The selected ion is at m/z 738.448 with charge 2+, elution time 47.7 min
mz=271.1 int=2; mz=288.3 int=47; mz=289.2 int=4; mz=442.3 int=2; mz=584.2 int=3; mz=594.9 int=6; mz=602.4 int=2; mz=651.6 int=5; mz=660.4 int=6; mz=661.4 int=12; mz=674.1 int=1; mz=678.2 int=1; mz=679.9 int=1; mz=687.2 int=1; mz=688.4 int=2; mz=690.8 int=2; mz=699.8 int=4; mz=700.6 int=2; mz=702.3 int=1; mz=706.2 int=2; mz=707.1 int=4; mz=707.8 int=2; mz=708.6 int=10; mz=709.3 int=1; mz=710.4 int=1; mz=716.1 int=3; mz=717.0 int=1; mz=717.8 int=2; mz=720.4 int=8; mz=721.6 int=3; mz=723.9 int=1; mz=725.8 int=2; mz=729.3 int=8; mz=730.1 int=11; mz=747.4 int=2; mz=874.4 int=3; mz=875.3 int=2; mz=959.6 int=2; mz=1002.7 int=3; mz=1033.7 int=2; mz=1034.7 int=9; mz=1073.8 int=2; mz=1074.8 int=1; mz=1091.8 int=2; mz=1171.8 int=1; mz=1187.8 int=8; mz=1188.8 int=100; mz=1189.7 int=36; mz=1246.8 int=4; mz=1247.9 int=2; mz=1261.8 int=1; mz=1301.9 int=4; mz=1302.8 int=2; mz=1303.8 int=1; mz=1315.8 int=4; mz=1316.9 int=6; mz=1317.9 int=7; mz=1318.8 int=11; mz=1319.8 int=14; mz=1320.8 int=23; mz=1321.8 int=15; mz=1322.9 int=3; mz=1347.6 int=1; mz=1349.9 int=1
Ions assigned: 288.3 y2+; 442.3 b1+; 594.9 b5++; 602.4 y5+; 651.6 b6++; 1002.7 b3+; 1034.7 y6+; 1073.8 b4+; 1074.8 b4+ M+1; 1188.8 b5+; 1189.7 b5+ M+1; 1301.9 b6+; 1302.8 b6+ M+1
Peptide: (+304.21)-HK(+304.21)QADIR - 0.95
Chemical formula: C52[13C]14H112N16[15N]4O17 | Calculated mass: 1474.8865 Da | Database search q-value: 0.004 | Residues the ladder does not order: none

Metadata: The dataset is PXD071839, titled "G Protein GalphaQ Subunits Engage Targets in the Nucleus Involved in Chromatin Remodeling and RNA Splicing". Taxonomy: Homo sapiens. The peptides come from proteins digested with trypsin. Instrument: Orbitrap Fusion (fragmentation by CID). Expect fragment mass errors of up to 0.5 m/z.